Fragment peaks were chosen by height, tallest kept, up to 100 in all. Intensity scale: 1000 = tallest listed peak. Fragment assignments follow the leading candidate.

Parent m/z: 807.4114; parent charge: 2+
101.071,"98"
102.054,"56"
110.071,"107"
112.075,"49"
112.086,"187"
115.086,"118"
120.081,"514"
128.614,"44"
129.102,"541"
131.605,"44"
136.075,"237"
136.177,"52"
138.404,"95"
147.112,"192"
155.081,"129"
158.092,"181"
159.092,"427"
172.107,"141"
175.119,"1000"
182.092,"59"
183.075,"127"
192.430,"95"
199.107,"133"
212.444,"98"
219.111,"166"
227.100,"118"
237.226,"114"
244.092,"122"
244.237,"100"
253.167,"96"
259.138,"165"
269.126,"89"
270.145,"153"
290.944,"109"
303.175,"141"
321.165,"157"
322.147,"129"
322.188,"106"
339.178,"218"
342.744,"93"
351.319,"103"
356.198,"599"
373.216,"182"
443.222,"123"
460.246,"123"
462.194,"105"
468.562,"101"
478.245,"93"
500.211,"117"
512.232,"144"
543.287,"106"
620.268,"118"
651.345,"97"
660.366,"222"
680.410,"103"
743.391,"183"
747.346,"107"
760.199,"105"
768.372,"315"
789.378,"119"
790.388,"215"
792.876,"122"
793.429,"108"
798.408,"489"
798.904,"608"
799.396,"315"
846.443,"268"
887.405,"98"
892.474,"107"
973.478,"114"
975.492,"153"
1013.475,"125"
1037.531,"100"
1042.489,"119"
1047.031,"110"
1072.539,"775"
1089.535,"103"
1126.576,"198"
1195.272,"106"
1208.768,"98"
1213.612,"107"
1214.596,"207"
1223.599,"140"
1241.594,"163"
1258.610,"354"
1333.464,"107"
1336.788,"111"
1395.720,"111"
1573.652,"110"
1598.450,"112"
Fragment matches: 175.12 = y1 | 373.22 = y3 | 460.25 = y4 | 660.37 = y6 | 846.44 = y7 | 975.49 = y8 | 1072.54 = y9 | 1258.61 = y10 | 743.39 = y12^2 | 356.20 = b3 | 768.37 = b6 | 1241.59 = b10 | 158.09 = y1-NH3 | 259.14 = y2-NH3 | 443.22 = y4-NH3 | 182.09 = b2-H2O | 183.08 = b2-NH3 | 339.18 = b3-NH3 | 512.23 = b8-H2O^2 | 1223.60 = b10-H2O | 101.07 = a1 | 172.11 = a2 | 798.41 = parent-H2O^2 | 798.90 = parent-NH3^2 | 199.11 = int(PT) | 227.10 = int(PE) | 500.21 = int(PEWS) | 102.05 = immonium E | 112.09 = immonium R-NH3 | 159.09 = immonium W
Rank 1: QARWPEWSLSPTR (0.99)
Monoisotopic mass: 1612.8110 Da; Error: -1.7 ppm; Backbone bonds with an ion: 9 of 12; Measured neutral mass: 1612.808 Da

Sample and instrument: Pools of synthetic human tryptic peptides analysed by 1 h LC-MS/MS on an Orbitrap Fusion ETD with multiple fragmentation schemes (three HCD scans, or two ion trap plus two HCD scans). Sample conditions: run type: standard. Method used for fragmentation: HCD. These are synthetic peptides, not a digest.